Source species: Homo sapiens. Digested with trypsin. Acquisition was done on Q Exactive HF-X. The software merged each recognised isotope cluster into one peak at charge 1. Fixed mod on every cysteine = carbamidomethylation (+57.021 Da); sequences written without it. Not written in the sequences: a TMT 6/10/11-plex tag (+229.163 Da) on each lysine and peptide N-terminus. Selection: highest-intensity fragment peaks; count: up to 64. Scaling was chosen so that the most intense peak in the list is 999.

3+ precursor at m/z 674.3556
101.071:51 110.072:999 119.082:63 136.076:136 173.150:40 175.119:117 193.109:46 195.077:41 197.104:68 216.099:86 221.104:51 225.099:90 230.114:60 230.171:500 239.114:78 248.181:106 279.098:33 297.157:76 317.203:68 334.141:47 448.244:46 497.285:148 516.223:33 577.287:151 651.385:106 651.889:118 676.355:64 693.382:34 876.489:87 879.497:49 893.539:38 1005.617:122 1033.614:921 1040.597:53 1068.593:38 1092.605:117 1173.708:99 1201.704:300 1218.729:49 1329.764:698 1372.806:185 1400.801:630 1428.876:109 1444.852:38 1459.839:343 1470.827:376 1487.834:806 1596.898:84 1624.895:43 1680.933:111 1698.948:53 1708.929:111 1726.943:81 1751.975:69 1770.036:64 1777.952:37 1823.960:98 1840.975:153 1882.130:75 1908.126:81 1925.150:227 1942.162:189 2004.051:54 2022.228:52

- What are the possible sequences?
  SMEVKPAQASHTNY (0.99)

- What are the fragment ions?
  317.203 [b1] | 448.244 [b2] | 577.287 [b3] | 676.355 [b4] | 1033.614 [b5] | 1201.704 [b7] | 1329.764 [b8] | 1400.801 [b9] | 1487.834 [b10] | 1624.895 [b11] | 279.098 [y2-NH3] | 516.223 [y4-H2O] | 1708.929 [b12-NH3] | 1005.617 [a5] | 1173.708 [a7] | 1372.806 [a9] | 1459.839 [a10] | 1596.898 [a11] | 197.104 [int SH-CO] | 216.099 [int TN] | 221.104 [int HT-H2O] | 225.099 [int SH] | 239.114 [int HT] | 297.157 [int PAQ] | 101.071 [immonium Q] | 110.072 [immonium H] | 136.076 [immonium Y] | 230.171 [whole tag]

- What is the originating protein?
  General transcription factor 3C polypeptide 1 (GTF3C1, Q12789), residues 1632 to 1645.